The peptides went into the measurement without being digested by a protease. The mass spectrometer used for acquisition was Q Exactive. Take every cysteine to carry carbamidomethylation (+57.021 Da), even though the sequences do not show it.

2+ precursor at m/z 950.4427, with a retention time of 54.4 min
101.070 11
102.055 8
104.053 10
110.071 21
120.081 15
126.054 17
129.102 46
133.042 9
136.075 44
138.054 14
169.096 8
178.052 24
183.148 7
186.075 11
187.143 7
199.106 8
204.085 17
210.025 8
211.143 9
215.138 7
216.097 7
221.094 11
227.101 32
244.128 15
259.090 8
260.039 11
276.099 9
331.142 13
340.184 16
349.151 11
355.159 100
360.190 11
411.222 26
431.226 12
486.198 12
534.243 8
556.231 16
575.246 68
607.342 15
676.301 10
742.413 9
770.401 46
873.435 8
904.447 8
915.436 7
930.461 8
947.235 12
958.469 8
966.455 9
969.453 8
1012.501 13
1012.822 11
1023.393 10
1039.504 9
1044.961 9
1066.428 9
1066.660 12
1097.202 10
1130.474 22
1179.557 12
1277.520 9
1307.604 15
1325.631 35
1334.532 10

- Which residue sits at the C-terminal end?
  Alanine, i.e. A.

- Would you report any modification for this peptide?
  No, nothing to report.

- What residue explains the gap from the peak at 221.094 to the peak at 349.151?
  The step is 128.057; glutamine (Q) has residue mass 128.059 and matches it.

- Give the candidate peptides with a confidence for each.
  APLEPVYPGDNATPEQMA (prob. 99%)

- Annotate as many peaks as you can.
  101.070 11 imm Q
102.055 8 imm E
104.053 10 imm M
110.071 21 unknown
120.081 15 unknown
126.054 17 unknown
129.102 46 unknown
133.042 9 unknown
136.075 44 imm Y
138.054 14 unknown
169.096 8 b2
178.052 24 unknown
183.148 7 unknown
186.075 11 unknown
187.143 7 unknown
199.106 8 unknown
204.085 17 unknown
210.025 8 unknown
211.143 9 unknown
215.138 7 unknown
216.097 7 unknown
221.094 11 y2
227.101 32 unknown
244.128 15 unknown
259.090 8 unknown
260.039 11 unknown
276.099 9 unknown
331.142 13 y3-H2O
340.184 16 internal-PLE
349.151 11 y3
355.159 100 internal-PEQ
360.190 11 internal-PVY
411.222 26 b4
431.226 12 unknown
486.198 12 internal-PEQM
534.243 8 unknown
556.231 16 internal-PGDNAT
575.246 68 y5
607.342 15 b6
676.301 10 unknown
742.413 9 a7
770.401 46 b7
873.435 8 unknown
904.447 8 unknown
915.436 7 unknown
930.461 8 unknown
947.235 12 unknown
958.469 8 unknown
966.455 9 unknown
969.453 8 unknown
1012.501 13 unknown
1012.822 11 unknown
1023.393 10 unknown
1039.504 9 b10
1044.961 9 unknown
1066.428 9 unknown
1066.660 12 unknown
1097.202 10 unknown
1130.474 22 y11
1179.557 12 unknown
1277.520 9 unknown
1307.604 15 unknown
1325.631 35 b13
1334.532 10 unknown

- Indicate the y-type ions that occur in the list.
  y2, y3, y5 and y11.

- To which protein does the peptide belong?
  Pancreatic polypeptide prohormone (PPY, P01298, Homo sapiens), residues 30 to 47.